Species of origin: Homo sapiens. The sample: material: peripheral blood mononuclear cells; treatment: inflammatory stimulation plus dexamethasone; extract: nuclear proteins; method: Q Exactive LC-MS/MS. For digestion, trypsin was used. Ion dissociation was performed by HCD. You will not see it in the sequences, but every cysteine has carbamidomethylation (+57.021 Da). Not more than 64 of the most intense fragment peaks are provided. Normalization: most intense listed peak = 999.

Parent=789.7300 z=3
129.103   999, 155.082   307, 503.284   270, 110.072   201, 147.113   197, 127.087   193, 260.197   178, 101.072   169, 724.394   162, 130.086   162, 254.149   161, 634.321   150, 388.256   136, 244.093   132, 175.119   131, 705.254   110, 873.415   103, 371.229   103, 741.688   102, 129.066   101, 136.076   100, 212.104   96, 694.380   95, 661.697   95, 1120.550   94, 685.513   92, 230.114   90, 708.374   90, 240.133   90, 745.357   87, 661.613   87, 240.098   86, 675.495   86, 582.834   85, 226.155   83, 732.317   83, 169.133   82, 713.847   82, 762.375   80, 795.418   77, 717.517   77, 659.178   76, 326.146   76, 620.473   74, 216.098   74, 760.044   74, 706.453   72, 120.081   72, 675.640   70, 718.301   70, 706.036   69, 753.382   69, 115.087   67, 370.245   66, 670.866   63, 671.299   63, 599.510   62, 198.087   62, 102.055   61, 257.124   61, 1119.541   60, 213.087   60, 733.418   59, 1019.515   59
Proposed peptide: GPVKPTGGPGGGGTQTQQQMN(+0.98)QLK
Probability: 0.85
Precursor error: +1.4 ppm | Matched intensity: 53% | Taxon: Homo sapiens | Neutral mass: 2366.168 Da | Order taken from the database: G1-P2, K4-G8, P9-G13, T14-Q15, T16-Q18
Marked peaks: immonium Q (101.072); a2 (127.087); y1-H2O (129.103); y1-NH3 (130.086); y1 (147.113); b2 (155.082); TGG-H2O internal (198.087); GGP internal (212.104); TGG internal (216.098); a3 (226.155); b3 (254.149); y2 (260.197); PGGGG internal (326.146); y3-H2O (370.245); y3-NH3 (371.229); y3 (388.256); y4 (503.284); y5 (634.321); b8 (694.380); y6-NH3 (745.357); y6 (762.375); y7-NH3 (873.415); b13 (1019.515); y9 (1119.541)